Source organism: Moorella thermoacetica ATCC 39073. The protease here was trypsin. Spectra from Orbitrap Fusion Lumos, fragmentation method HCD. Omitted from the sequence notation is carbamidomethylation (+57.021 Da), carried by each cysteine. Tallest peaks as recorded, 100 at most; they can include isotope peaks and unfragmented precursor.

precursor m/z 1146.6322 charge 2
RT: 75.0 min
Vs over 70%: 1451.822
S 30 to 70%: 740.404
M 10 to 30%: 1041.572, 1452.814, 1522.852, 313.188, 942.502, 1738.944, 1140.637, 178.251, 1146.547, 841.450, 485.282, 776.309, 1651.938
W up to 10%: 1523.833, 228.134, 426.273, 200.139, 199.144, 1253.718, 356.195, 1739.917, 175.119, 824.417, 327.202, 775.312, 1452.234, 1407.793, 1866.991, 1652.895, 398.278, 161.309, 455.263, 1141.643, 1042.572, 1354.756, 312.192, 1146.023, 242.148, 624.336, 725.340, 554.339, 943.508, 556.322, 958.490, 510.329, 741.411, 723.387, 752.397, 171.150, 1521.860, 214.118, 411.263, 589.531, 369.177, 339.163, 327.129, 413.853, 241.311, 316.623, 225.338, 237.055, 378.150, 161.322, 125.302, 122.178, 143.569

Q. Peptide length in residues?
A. The peptide has 23 residues.

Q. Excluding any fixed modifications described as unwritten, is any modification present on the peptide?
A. No.

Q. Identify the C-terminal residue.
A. Arginine (R).

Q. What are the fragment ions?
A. y(1) at 175.119, y(5) at 485.282, y(6) at 556.322, y(8) at 740.404, y(10) at 942.502, y(11) at 1041.572, y(12) at 1140.637, y(13) at 1253.718, y(14) at 1354.756, y(16) at 1522.852, y(18) at 1738.944, y(19) at 1866.991, b(2) at 199.144, b(3) at 313.188, b(4) at 426.273, b(5) at 554.339, b(8) at 841.450, b(14) at 1451.822, y(8)-NH3 at 723.387, b(6)-NH3 at 624.336, b(7)-H2O at 752.397, b(8)-NH3 at 824.417, a(2) at 171.150, a(4) at 398.278, NL-CO internal at 200.139, VN internal at 214.118, NL internal at 228.134, LQ internal at 242.148, PTL internal at 312.192, VNL internal at 327.202, NLQ internal at 356.195, PTLV internal at 411.263, VNLQ internal at 455.263, PTLVV internal at 510.329, y(8) isotope at 741.411, y(10) isotope at 943.508, y(11) isotope at 1042.572, y(12) isotope at 1141.643, b(14) isotope at 1452.814

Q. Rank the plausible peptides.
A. VVNLQSEAPTLVVTTPSAPAAAR (0.99)

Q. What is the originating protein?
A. Riboflavin biosynthesis protein RibD (Moth_0915, Q2RK07), residues 235 to 257 (other genes whose proteins hold it: 1).

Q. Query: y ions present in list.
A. y1, y5, y6, y8, y10, y11, y12, y13, y14, y16, y18 and y19.

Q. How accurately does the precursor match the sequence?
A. From the calculated m/z, 1146.6315, an error of +0.6 ppm follows.